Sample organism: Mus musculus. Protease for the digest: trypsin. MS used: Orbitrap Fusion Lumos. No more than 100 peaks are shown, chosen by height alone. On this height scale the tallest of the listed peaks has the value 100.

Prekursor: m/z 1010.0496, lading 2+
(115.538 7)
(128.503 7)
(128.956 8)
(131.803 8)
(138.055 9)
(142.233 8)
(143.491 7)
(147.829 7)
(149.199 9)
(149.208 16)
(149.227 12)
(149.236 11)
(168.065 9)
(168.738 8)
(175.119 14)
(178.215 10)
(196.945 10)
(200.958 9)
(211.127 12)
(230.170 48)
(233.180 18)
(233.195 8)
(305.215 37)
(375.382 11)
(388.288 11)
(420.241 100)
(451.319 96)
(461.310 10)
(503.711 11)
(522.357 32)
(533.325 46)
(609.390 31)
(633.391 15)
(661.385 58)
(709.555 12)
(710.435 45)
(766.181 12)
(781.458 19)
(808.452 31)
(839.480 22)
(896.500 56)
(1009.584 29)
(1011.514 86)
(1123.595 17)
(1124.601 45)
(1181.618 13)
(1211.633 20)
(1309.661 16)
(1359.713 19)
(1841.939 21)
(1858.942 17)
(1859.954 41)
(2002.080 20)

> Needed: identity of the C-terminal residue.
K (lysine).

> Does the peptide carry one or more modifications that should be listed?
Yes (a TMTpro tag on the N-terminus and a TMTpro tag on K13).

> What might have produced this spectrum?
[+304.2071]-DLQFSDIGETSAK[+304.2071]
Assignment confidence: 0.99
Competing matches: none close

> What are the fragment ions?
305.215  intact tag
420.241  b1
451.319  y1
522.357  y2
533.325  b2
609.390  y3
633.391  a3
661.385  b3
710.435  y4
808.452  b4
839.480  y5
896.500  y6
1123.595  b7
1124.601  y8
1211.633  y9
1309.661  b9

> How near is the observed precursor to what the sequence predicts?
The mass error is +1.4 ppm, as the calculated m/z is 1010.0481.

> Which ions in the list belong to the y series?
y1, y2, y3, y4, y5, y6, y8 and y9.